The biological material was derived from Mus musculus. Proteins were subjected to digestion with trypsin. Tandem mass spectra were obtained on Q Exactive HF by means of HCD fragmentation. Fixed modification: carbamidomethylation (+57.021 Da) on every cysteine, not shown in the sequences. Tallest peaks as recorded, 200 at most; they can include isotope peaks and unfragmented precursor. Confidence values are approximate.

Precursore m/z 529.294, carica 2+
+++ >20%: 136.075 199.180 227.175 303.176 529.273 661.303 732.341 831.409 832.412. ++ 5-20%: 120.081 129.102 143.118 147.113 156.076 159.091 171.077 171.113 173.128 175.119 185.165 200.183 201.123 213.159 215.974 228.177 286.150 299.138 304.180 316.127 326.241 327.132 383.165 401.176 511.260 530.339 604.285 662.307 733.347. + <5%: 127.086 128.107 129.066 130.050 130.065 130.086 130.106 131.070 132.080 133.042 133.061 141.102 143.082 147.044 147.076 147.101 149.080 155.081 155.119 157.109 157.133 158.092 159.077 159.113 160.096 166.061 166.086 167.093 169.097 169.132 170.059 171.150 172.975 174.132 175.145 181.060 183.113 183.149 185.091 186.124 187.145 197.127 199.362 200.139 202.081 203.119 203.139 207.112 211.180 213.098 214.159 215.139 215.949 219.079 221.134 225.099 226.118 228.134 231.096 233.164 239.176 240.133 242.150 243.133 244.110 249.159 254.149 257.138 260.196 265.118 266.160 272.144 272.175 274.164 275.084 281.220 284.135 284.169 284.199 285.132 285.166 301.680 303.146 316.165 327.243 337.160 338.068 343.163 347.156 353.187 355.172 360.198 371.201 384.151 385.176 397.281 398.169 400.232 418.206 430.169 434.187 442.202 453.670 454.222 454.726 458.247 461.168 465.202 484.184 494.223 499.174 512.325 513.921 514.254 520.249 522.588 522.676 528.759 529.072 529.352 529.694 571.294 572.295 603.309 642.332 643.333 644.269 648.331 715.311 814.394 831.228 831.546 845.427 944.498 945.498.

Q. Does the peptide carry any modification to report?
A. No modification to report.

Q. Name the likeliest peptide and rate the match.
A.
1) LIVAGWDQR - 99%

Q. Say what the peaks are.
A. a2 (199.180) | y7 (831.409) | y2 (303.176) | b2 (227.175) | y6 (732.341) | y5 (661.303) | y7 iso1 (832.412) | y1 (175.119) | y6 iso1 (733.347) | immonium W (159.091) | int VA-CO (143.118) | y5 iso1 (662.307) | b3 (326.241) | a2 iso1 (200.183) | int IV-CO (185.165) | y2-NH3 (286.150) | int VA (171.113) | y4 (604.285) | y3-NH3 (401.176) | int IV (213.159) | y2 iso1 (304.180) | b2 iso1 (228.177) | y1-NH3 (158.092) | y3 (418.206) | y8 (944.498) | y2-H2O (285.166) | int AG (129.066) | int VAG (228.134) | y6-NH3 (715.311) | int GW (244.110) | int WDQ (430.169) | immonium W iso1 (160.096) | y8 iso1 (945.498) | y1-H2O (157.109) | b3 iso1 (327.243) | b4 (397.281)